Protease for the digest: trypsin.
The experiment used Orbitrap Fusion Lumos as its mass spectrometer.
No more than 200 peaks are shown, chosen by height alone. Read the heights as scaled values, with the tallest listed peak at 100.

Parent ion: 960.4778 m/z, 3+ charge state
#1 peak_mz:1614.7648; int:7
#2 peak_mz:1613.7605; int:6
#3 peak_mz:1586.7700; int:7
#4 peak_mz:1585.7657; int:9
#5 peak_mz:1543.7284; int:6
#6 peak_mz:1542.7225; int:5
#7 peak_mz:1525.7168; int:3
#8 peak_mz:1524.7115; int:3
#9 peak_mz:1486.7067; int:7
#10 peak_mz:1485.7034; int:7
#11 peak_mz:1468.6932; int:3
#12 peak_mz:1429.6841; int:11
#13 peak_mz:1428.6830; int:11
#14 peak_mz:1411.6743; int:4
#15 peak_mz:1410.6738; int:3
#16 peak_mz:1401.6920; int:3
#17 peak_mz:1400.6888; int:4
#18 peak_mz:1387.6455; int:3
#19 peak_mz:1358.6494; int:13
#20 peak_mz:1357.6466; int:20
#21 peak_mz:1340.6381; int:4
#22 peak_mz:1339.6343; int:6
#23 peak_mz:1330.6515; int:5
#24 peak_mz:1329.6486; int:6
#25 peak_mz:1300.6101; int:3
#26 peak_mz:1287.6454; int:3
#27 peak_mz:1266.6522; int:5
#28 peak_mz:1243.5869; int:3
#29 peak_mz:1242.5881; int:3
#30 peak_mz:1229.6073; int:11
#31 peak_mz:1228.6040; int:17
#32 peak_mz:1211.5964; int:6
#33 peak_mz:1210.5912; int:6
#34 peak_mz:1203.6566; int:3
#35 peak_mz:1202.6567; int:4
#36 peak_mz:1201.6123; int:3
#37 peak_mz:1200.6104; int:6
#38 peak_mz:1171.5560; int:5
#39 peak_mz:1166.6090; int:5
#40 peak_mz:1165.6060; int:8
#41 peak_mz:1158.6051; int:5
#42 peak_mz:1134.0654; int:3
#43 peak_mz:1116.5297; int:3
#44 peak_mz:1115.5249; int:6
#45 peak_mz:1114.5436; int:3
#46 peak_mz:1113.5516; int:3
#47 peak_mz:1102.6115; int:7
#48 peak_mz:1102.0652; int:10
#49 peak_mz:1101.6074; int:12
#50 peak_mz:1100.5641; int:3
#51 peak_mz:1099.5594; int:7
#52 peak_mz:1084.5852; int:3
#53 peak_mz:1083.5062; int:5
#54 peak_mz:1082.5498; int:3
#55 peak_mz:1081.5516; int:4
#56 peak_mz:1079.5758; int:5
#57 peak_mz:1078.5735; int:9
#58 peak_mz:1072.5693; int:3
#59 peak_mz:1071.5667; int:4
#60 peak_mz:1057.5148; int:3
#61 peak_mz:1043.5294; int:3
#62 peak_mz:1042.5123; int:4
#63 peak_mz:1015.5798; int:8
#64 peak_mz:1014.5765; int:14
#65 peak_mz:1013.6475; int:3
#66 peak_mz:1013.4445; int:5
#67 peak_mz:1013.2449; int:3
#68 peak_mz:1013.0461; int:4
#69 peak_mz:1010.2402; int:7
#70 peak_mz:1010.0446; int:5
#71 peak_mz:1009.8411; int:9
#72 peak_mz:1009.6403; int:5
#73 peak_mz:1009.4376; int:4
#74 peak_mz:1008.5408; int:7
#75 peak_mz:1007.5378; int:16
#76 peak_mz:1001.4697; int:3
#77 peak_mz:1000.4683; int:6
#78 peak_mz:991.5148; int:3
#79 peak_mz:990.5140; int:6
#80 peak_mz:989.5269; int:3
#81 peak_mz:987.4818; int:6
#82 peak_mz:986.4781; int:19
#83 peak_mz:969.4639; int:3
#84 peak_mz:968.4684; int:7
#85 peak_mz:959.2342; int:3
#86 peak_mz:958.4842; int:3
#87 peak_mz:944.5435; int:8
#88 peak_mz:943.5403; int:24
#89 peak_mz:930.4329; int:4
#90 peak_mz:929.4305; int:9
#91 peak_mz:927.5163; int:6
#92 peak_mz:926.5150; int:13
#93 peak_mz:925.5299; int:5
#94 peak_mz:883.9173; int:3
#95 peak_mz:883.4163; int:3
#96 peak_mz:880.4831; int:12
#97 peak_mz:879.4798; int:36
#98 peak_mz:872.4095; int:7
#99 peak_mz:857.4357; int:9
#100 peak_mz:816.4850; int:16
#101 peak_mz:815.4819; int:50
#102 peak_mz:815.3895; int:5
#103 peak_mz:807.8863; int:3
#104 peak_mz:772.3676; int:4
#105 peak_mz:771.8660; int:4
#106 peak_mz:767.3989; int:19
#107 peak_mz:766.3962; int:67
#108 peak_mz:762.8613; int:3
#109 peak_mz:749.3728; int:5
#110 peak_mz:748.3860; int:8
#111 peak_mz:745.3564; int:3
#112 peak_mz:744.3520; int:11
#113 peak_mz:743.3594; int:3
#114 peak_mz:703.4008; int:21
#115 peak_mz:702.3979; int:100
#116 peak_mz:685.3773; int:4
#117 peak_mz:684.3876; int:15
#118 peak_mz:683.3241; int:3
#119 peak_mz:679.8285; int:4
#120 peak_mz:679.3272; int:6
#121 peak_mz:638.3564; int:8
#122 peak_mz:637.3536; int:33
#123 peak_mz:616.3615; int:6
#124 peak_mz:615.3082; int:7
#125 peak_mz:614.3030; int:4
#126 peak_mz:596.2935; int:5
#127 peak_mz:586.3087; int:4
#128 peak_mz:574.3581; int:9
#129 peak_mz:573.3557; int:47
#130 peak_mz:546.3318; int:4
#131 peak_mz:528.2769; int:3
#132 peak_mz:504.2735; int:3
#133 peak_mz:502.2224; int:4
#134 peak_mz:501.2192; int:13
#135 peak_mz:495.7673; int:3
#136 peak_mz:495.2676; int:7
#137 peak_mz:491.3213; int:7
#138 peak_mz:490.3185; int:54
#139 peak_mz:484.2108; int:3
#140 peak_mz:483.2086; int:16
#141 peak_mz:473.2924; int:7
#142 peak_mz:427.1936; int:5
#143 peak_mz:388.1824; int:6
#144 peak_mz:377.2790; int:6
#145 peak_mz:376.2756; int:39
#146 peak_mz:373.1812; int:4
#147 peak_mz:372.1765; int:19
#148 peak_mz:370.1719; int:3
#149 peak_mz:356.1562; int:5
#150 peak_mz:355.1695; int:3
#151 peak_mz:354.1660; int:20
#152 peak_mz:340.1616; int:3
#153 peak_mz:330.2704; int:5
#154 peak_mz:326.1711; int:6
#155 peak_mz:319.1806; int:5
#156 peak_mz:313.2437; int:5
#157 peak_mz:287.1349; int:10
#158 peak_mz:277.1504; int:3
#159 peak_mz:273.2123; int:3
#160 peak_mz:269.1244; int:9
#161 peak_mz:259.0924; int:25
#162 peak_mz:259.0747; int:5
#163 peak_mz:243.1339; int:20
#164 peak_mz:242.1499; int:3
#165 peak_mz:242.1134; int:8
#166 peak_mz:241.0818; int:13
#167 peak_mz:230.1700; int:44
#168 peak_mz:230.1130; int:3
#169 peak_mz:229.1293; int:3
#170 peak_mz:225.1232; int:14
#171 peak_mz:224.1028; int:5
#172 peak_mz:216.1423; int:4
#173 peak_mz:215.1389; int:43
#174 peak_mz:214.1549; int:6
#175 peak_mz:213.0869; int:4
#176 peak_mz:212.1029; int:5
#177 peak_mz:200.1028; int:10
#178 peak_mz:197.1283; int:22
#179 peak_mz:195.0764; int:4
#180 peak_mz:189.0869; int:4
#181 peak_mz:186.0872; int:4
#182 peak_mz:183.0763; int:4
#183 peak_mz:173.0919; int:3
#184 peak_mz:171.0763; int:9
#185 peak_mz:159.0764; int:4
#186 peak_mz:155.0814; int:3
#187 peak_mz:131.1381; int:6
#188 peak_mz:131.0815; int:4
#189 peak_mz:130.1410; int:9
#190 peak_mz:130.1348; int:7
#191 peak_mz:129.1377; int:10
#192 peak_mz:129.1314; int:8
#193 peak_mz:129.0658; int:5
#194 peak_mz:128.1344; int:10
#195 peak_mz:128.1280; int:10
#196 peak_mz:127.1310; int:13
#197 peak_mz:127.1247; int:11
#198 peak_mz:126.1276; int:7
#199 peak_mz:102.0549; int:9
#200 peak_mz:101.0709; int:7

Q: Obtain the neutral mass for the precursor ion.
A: Neutral mass: 2878.412 Da; formula: (m/z − 1.00728) × 3.

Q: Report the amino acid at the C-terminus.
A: It is lysine (K).

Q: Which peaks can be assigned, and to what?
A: 702.3979 -> y4-64; 766.3962 -> y4; 490.3185 -> y2; 815.4819 -> y5-64; 573.3557 -> y3-64; 230.1700 -> whole tag; 215.1389 -> a2; 376.2756 -> y1; 879.4798 -> y5; 637.3536 -> y3; 259.0924 -> EE internal; 943.5403 -> y6-64; 703.4008 -> y4-64 M+1; 1357.6466 -> b11; 354.1660 -> b3-18; 243.1339 -> b2; 767.3989 -> y4 M+1; 372.1765 -> b3; 986.4781 -> b8; 1228.6040 -> b10; 1007.5378 -> y6; 483.2086 -> b4-18; 816.4850 -> y5-64 M+1; 225.1232 -> b2-18; 1014.5765 -> y7-64; 501.2192 -> b4; 1358.6494 -> b11 M+1; 241.0818 -> EE-18 internal; 127.1310 -> reporter ion; 880.4831 -> y5 M+1; 1101.6074 -> y8-64; 1428.6830 -> b12; 1229.6073 -> b10 M+1; 1429.6841 -> b12 M+1; 127.1247 -> reporter ion; 128.1344 -> reporter ion; 128.1280 -> reporter ion; 200.1028 -> AQ internal; 287.1349 -> SAQ internal; 129.1377 -> reporter ion; 1078.5735 -> y7; 130.1410 -> reporter ion; 102.0549 -> a1; 269.1244 -> SAQ-18 internal; 574.3581 -> y3-64 M+1; 171.0763 -> TS-18 internal; 1585.7657 -> a15; 944.5435 -> y6-64 M+1; 1165.6060 -> y8; 638.3564 -> y3 M+1; 1015.5798 -> y7-64 M+1; 129.1314 -> reporter ion; 748.3860 -> y4-18; 1008.5408 -> y6 M+1; 126.1276 -> reporter ion; 130.1348 -> reporter ion; 1485.7034 -> b13; 1586.7700 -> a15 M+1; 1486.7067 -> b13 M+1; 101.0709 -> Imm-Q; 1614.7648 -> b15 M+1; 1099.5594 -> b9; 491.3213 -> y2 M+1; 473.2924 -> y2-17; 495.2676 -> y6-18^2; 968.4684 -> b8-18; 1102.6115 -> y8-64 M+1; 1543.7284 -> b14 M+1; 987.4818 -> b8 M+1; 679.3272 -> b11^2; 990.5140 -> y6-17; 131.1381 -> reporter ion; 1210.5912 -> b10-18; 1329.6486 -> a11; 214.1549 -> QI-28 internal; 388.1824 -> TSAQ internal; 1200.6104 -> a10; 1339.6343 -> b11-18; 1613.7605 -> b15; 377.2790 -> y1 M+1; 1211.5964 -> b10-18 M+1; 1542.7225 -> b14; 1079.5758 -> y7 M+1; 129.0658 -> AG internal; 596.2935 -> b5-18; 1166.6090 -> y8 M+1; 1266.6522 -> y9; 749.3728 -> y4-17; 1330.6515 -> a11 M+1; 212.1029 -> GAT-18 internal; 319.1806 -> y3^2; 614.3030 -> b5; 1071.5667 -> a9; 1340.6381 -> b11-18 M+1; 186.0872 -> AGG internal; 1202.6567 -> y9-64; 586.3087 -> a5; 772.3676 -> b14^2 M+1; 189.0869 -> TS internal; 1400.6888 -> a12; 159.0764 -> SA internal; 771.8660 -> b14^2; 1411.6743 -> b12-18 M+1; 373.1812 -> SER internal; 1081.5516 -> b9-18; 131.0815 -> SA-28 internal; 502.2224 -> b4 M+1; 216.1423 -> a2 M+1; 679.8285 -> b11^2 M+1; 1057.5148 -> b20^2; 958.4842 -> a8; 173.0919 -> AT internal; 1082.5498 -> b9-18 M+1; 1410.6738 -> b12-18; 1100.5641 -> b9 M+1; 242.1499 -> QI internal; 528.2769 -> ERLE internal; 355.1695 -> SER-18 internal; 1401.6920 -> a12 M+1; 989.5269 -> y6-18; 1524.7115 -> b14-18; 155.0814 -> AT-18 internal; 1072.5693 -> a9 M+1; 484.2108 -> b4-18 M+1; 969.4639 -> b8-18 M+1; 1525.7168 -> b14-18 M+1; 230.1130 -> GAT internal; 1201.6123 -> a10 M+1; 683.3241 -> b6-18; 991.5148 -> y6-17 M+1; 504.2735 -> y6^2; 495.7673 -> y6-18^2 M+1; 762.8613 -> b14-18^2; 743.3594 -> b13^2; 1203.6566 -> y9-64 M+1

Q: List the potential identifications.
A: ELEEISERLEEAGGATSAQIEM(ox)NK(tmt)
Reliability: 99%
Also possible: none found

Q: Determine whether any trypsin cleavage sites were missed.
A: The sequence shows 1: after R8.

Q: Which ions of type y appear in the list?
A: y1, y2, y3, y4, y5, y6, y7, y8 and y9.